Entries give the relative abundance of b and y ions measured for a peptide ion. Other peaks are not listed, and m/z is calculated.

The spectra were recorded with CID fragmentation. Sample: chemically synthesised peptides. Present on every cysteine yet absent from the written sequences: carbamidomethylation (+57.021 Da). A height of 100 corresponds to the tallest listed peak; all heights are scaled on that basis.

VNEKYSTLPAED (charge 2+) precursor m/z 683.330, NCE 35
263.087: 2 <y2>
334.124: 2 <y3>
431.177: 74 <y4>
471.256: 2 <b4>
544.261: 9 <y5>
552.290: 2 <b10(2+)>
616.812: 24 <b11(2+)>
633.796: 2 <y11(2+)>
634.320: 5 <b5>
645.309: 9 <y6>
721.352: 3 <b6>
732.341: 2 <y7>
822.399: 6 <b7>
895.404: 5 <y8>
935.483: 100 <b8>
1023.499: 3 <y9>
1103.573: 6 <b10>
1152.542: 4 <y10>

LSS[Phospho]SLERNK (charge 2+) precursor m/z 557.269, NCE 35
201.123: 20 <b2>
261.156: 11 <y2>
330.195: 2 <y5(2+)>
368.122: 14 <b3>
373.711: 27 <y6(2+)>
417.257: 79 <y3>
427.194: 5 <b7(2+)>
455.154: 6 <b4>
457.211: 65 <y7(2+)>
484.216: 26 <b8(2+)>
500.727: 39 <y8(2+)>
546.299: 19 <y4>
659.383: 17 <y5>
697.280: 8 <b6>
746.416: 100 <y6>
853.382: 13 <b7>
913.414: 10 <y7>
967.424: 8 <b8>

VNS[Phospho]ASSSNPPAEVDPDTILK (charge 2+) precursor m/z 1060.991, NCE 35
373.281: 1 <y3>
452.154: 1 <b4>
474.329: 4 <y4>
539.186: 3 <b5>
589.356: 2 <y5>
599.322: 1 <y11(2+)>
626.218: 2 <b6>
647.848: 4 <y12(2+)>
686.408: 36 <y6>
713.250: 5 <b7>
791.902: 4 <y15(2+)>
801.435: 20 <y7>
827.293: 15 <b8>
870.936: 1 <y17(2+)>
900.504: 10 <y8>
924.346: 2 <b9>
1011.457: 1 <y19(2+)>
1021.399: 3 <b10>
1029.546: 14 <y9>
1092.436: 3 <b11>
1100.583: 2 <y10>
1197.636: 10 <y11>
1221.478: 1 <b12>
1294.689: 100 <y12>
1320.547: 5 <b13>
1408.732: 9 <y13>
1435.574: 10 <b14>
1495.764: 4 <y14>
1582.796: 5 <y15>
1669.828: 3 <y16>
1748.701: 2 <b17>

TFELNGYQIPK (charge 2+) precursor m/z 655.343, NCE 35
244.166: 70 <y2>
249.123: 25 <b2>
357.250: 23 <y3>
378.166: 27 <b3>
410.222: 3 <y7(2+)>
466.764: 5 <y8(2+)>
485.308: 14 <y4>
491.250: 20 <b4>
531.285: 17 <y9(2+)>
604.819: 5 <y10(2+)>
605.293: 20 <b5>
648.372: 14 <y5>
705.393: 47 <y6>
819.436: 59 <y7>
825.378: 6 <b7>
932.520: 44 <y8>
953.436: 16 <b8>
1061.563: 67 <y9>
1066.520: 100 <b9>
1163.573: 9 <b10>

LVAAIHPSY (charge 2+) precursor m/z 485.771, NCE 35
182.081: 2 <y1>
213.160: 33 <b2>
284.197: 6 <b3>
355.234: 6 <b4>
366.166: 6 <y3>
379.695: 2 <y7(2+)>
395.235: 2 <b8(2+)>
429.229: 2 <y8(2+)>
468.318: 6 <b5>
503.225: 6 <y4>
605.377: 6 <b6>
616.309: 11 <y5>
687.346: 9 <y6>
758.383: 100 <y7>
789.462: 2 <b8>
857.452: 1 <y8>